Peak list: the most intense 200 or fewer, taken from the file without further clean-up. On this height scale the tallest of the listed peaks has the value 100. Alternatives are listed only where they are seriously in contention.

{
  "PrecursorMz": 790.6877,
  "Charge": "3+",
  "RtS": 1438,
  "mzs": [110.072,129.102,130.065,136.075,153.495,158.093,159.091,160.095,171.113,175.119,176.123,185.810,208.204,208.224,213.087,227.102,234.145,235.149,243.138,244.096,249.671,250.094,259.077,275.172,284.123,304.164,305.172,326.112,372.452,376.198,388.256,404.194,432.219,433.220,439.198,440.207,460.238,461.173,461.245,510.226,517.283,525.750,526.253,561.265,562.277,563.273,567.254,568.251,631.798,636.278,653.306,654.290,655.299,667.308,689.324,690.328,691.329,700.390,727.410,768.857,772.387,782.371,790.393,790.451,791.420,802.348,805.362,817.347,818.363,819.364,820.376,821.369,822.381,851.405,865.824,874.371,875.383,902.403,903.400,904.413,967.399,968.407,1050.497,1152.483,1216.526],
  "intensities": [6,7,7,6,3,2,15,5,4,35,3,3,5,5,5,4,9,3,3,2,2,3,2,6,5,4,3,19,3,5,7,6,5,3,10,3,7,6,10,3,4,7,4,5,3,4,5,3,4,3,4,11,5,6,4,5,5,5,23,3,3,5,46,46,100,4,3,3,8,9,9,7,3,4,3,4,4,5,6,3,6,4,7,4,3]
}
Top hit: KLENHAQNDPDAYGYSGALC(triox)R (0.90)
PTMs: trioxidation on C20; Formula: C98H148N30O37S; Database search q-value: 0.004; Observed mass: 2369.041 Da; Stretches of unproven order: K1-N4, H5-D9, P10-D11
Ion assignments: 175.119 [y1]; 326.112 [y2]; 439.198 [y3]; 510.226 [y4]; 567.254 [y5]; 654.290 [y6]; 817.347 [y7]; 874.371 [y8]; 243.138 [b4 2+]; 1050.497 [b9]; 525.750 [b9 2+]; 631.798 [b11 2+]; 667.308 [b12 2+]; 902.403 [b16 2+]; 158.093 [y1-NH3]; 636.278 [y6-H2O]; 284.123 [int(PDA)]; 110.072 [imm H]; 136.075 [imm Y]; 176.123 [y1 M+1]; 526.253 [b9 2+ M+1]; 655.299 [y6 M+1]

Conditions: Proteins were digested with trypsin. Spectra were recorded on Q Exactive using HCD fragmentation.